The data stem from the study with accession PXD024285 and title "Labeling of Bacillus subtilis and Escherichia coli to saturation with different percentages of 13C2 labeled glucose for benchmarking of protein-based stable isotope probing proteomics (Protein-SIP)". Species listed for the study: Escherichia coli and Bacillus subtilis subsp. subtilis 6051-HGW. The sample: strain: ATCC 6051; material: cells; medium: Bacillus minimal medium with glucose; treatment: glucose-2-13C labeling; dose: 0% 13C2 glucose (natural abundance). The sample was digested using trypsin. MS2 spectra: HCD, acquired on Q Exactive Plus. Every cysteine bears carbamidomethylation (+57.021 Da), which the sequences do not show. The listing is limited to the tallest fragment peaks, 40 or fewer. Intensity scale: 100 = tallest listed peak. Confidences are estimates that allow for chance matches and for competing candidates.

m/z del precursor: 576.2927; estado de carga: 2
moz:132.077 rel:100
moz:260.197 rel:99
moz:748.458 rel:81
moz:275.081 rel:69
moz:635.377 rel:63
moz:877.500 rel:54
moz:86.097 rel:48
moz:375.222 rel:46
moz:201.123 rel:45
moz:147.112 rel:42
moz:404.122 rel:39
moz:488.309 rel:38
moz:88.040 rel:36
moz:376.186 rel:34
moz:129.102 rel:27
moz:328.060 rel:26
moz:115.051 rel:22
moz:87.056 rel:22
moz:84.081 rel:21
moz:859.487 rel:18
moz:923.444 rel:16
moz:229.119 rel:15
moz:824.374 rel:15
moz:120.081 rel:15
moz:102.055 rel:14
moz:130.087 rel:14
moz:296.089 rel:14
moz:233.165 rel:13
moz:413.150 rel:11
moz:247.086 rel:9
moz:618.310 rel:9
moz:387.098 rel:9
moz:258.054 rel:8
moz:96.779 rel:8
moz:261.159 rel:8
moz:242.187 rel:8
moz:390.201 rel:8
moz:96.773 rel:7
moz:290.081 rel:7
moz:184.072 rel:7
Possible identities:
1. NCELFLDLK | 0.99
Precursor error: +1.4 ppm
Matched intensity: 79%
Backbone bonds with an ion: 7 of 8
Protein's organism: Bacillus subtilis
Order not fixed by the main ion series: N1-C2
Fragment matches:
y1: 147.112
y2: 260.197
y3: 375.222
y4: 488.309
y5: 635.377
y6: 748.458
y7: 877.500
b2: 275.081
b3: 404.122
y1-H2O: 129.102
y1-NH3: 130.087
y2-H2O: 242.187
y7-H2O: 859.487
b2-NH3: 258.054
b3-NH3: 387.098
a1: 87.056
a2: 247.086
int. LD-CO: 201.123
int. LD: 229.119
int. LF-CO: 233.165
int. LF: 261.159
int. CE: 290.081
int. FLD: 376.186
int. ELF: 390.201
K-NH3 immonium: 84.081
L/I immonium: 86.097
D immonium: 88.040
E immonium: 102.055
F immonium: 120.081